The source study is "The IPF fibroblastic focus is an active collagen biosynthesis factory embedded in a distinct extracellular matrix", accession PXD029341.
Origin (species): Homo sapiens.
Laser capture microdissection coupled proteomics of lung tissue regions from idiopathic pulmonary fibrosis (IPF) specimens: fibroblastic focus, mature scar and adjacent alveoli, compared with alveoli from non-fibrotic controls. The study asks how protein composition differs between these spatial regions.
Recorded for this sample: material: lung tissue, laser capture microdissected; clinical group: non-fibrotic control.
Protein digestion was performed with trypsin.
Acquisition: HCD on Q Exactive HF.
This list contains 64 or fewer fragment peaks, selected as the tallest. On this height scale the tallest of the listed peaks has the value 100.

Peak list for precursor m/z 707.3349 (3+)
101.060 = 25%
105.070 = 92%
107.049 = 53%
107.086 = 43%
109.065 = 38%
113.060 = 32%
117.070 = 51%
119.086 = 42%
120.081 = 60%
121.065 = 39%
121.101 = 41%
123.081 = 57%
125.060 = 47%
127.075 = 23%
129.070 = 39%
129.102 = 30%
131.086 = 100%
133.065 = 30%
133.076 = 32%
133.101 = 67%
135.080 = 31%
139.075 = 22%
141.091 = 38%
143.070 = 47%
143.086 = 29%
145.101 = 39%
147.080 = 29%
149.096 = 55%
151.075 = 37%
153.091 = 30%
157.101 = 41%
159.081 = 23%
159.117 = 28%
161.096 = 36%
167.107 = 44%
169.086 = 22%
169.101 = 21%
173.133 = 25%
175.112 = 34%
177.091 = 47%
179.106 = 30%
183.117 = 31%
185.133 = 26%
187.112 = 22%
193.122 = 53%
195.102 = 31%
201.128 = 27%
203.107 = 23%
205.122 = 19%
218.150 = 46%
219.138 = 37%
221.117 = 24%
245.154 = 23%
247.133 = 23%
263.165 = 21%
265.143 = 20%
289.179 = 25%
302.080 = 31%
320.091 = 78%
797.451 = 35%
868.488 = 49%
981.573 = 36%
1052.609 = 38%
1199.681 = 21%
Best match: DGM[Oxidation]LDDEEFALASHLIEAK (0.90)
Modified residues: oxidation on M3 | Calculated monoisotopic mass: 2118.9780 Da | Intensity explained: 18% | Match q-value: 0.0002 | Protein: EH domain-containing protein 2 (EHD2, Q9NZN4) | Location: 498-516 | Taxon: Homo sapiens | Neutral mass: 2118.983 Da | Order not fixed by the main ion series: D1-M3, L4-E8, S13-E17, A18-K19
Annotated peaks: 120.081 -> immonium F | 129.102 -> y1-H2O | 218.150 -> y2 | 302.080 -> b3-H2O | 320.091 -> b3 | 797.451 -> y7 | 868.488 -> y8 | 981.573 -> y9 | 1052.609 -> y10 | 1199.681 -> y11